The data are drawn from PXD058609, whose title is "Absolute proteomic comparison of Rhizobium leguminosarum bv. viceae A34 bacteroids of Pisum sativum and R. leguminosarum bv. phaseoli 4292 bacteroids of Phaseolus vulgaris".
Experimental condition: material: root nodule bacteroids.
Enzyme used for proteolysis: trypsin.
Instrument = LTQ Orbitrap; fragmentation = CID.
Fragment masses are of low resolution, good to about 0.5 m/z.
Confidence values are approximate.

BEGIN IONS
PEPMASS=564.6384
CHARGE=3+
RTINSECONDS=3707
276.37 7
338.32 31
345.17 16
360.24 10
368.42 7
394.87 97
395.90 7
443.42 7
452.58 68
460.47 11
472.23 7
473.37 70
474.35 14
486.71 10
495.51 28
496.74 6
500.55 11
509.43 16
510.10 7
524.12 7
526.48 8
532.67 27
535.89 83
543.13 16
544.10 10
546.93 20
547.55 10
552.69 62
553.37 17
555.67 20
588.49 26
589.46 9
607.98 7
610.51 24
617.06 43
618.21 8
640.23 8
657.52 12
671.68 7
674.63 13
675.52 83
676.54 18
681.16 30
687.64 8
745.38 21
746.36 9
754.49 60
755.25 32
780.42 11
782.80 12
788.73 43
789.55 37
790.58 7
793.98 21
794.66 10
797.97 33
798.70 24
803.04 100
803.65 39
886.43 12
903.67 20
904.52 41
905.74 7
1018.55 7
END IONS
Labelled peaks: y3 (360.24) | y4 (473.37) | y5 (588.49) | y6 (675.52) | y7 (788.73) | y7(2+) (394.87) | y8 (903.67) | y8(2+) (452.58) | y9 (1018.55) | y11(2+) (617.06) | y12(2+) (681.16) | y13(2+) (754.49) | y14(2+) (797.97) | y14(3+) (532.67) | b4 (460.47) | b6 (674.63) | b8 (904.52) | b9(2+) (509.43) | b10(2+) (552.69) | b11(2+) (610.51) | y11-18(2+) (607.98) | b9-18(2+) (500.55) | b6-17 or y6-18 (657.52) | y4 isotope (474.35) | y5 isotope (589.46) | y6 isotope (676.54)
Suggested sequence: PSFKTLDDLSDIRGK [toss-up]; PSFKTLDDLSDLRGK [toss-up]
Neutral mass: 1690.893 Da